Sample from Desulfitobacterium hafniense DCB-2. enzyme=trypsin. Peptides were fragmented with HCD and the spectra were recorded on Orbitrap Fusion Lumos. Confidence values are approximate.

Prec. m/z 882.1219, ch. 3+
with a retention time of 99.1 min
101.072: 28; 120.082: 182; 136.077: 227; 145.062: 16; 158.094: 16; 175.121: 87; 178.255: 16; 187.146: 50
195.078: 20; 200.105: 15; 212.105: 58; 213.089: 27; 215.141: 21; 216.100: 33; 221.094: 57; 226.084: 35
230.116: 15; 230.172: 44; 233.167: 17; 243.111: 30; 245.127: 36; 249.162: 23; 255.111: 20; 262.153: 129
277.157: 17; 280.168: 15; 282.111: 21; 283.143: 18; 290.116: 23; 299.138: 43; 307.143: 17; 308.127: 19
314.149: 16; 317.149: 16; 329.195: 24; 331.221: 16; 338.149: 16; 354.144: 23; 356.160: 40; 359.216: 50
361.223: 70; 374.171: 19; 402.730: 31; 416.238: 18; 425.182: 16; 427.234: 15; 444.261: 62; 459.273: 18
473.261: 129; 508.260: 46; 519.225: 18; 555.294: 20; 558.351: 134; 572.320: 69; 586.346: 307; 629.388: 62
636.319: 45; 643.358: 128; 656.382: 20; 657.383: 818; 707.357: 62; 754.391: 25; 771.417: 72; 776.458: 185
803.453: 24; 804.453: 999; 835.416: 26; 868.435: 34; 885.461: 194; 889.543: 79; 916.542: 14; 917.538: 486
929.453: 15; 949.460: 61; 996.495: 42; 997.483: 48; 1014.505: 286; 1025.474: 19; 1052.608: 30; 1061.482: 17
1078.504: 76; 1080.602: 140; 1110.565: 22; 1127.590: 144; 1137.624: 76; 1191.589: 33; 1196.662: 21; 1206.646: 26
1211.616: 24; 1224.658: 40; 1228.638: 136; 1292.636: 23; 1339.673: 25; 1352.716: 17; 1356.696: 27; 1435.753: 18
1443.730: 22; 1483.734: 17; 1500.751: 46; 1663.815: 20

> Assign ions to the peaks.
804.45 b6, 657.38 b5, 917.54 b7, 586.35 b4, 1014.51 y9-CH4SO, 136.08 immonium Y, 885.46 y8-CH4SO, 776.46 a6, 120.08 immonium F, 1127.59 y10-CH4SO, 1080.60 b8, 1228.64 y11-CH4SO, 558.35 a4, 262.15 y2, 473.26 b3, 643.36 y6-CH4SO, 175.12 y1, 889.54 a7, 1078.50 y9, 1137.62 b9, 771.42 y7-CH4SO, 361.22 y3, 572.32 y5-CH4SO, 444.26 y4-CH4SO, 707.36 y6, 629.39 a5, 949.46 y8, 212.11 internal QT-H2O, 221.09 internal YG, 187.15 internal TI-CO, 359.22 b1, 1500.75 y14-CH4SO, 508.26 y4, 636.32 y5, 230.17 tag ion, 299.14 internal SQT-H2O, 1224.66 b10, 245.13 y2-NH3, 1191.59 y10, 216.10 internal SQ, 243.11 internal NQ, 1052.61 a8, 101.07 immonium Q, 1356.70 y12-CH4SO, 1206.65 b10-H2O, 835.42 y7, 249.16 internal IY-CO, 290.12 internal YGS-H2O, 1292.64 y11, 1443.73 y13-CH4SO, 215.14 internal TI, 1196.66 a10, 1663.82 y15-CH4SO, 374.17 internal GSQT, 308.13 internal YGS, 1435.75 b12-H2O, 416.24 b2, 1352.72 b11, 1061.48 y9-NH3, 277.16 internal IY, 331.22 a1, 145.06 internal GS, 158.09 y1-NH3, 317.15 internal SQT, 314.15 internal NQA, 230.12 internal QT, 200.11 internal QA

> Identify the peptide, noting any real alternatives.
(+229.16)-EGGIAFIYGSQTIENQAQM(+15.99)VSR
Certainty: almost certain

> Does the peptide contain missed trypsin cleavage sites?
None present.

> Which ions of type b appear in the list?
b1, b2, b3, b4, b5, b6, b7, b8, b9, b10 and b11.

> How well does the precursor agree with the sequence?
Expected m/z 882.1128; deviation +10.3 ppm.

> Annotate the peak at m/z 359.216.
What appears at m/z 359.216 is b1, namely the first residue (E), charge 1+.